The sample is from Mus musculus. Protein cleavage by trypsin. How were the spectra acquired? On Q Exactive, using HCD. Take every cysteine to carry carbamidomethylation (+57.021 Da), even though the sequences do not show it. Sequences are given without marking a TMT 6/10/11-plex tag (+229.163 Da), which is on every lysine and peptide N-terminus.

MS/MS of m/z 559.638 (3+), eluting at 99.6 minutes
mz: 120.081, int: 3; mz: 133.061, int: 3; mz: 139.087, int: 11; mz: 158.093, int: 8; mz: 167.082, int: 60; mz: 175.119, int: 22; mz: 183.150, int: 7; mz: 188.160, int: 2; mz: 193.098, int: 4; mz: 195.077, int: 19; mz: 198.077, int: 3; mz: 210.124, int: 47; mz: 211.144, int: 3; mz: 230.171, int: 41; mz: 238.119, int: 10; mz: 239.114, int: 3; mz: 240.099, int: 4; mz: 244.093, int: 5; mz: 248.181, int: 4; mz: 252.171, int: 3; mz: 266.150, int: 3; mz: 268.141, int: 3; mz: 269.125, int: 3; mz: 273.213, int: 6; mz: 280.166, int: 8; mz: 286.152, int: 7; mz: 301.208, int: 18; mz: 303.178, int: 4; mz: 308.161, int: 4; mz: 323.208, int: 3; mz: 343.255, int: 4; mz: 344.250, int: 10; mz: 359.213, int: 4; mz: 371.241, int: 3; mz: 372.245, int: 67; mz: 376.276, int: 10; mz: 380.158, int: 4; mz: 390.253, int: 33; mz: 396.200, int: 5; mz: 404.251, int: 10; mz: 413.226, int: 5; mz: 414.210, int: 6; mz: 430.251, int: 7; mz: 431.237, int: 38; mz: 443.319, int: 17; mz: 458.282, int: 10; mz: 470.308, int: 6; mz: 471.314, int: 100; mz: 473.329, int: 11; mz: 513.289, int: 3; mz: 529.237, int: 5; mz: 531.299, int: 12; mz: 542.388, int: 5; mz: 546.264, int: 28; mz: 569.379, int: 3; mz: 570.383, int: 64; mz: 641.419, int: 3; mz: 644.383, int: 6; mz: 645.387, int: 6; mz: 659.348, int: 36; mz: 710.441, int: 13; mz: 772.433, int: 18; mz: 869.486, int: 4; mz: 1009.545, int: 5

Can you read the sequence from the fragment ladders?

With a charge of 3+, the precursor at m/z 559.638 amounts to 1675.892 Da as a neutral molecule.

Here is the y series, read from the C-terminus and starting from water plus a proton (19.018):
y1 175.119: +156.101 = R
y2 303.178: +128.059 = Q
y3 431.237: +128.059 = Q
y4 546.264: +115.027 = D
y5 659.348: +113.084 = L/I
y6 772.433: +113.085 = L/I
y7 869.486: +97.053 = P
Interval from the last y ion to the full peptide (MH+): 807.41 = a stretch that the mass alone does not identify

The b-ion series, read from the N-terminus, with a start of 1.007 (one proton):
b1 301.208: +300.201 = A with the terminal +229.16
b2 372.245: +71.037 = A
b3 471.314: +99.069 = V
b4 570.383: +99.069 = V
b5 641.419: +71.036 = A

b 641.419 plus y 869.486 differs from the neutral mass plus two protons by 167.00 = S(+79.97)

With a calculated mass of 1675.886 Da, AAVVAS(ph)PLLDQQR is the matched peptide. The mass differences alone cannot distinguish L from I.

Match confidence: very high
Fragment matches: {"y1-NH3": 158.093, "y1": 175.119, "internal-PL-CO": 183.150, "internal-PL": 211.144, "tag ion": 230.171, "internal-DQ": 244.093, "a1": 273.213, "y2-NH3": 286.152, "b1": 301.208, "y2": 303.178, "a2": 344.250, "b2": 372.245, "y3-H2O": 413.226, "y3-NH3": 414.210, "y3": 431.237, "a3": 443.319, "b3": 471.314, "y4-NH3": 529.237, "a4": 542.388, "y4": 546.264, "b4": 570.383, "b5": 641.419, "y5": 659.348, "b6-H3PO4": 710.441, "y6": 772.433, "y7": 869.486, "y9-H3PO4": 1009.545}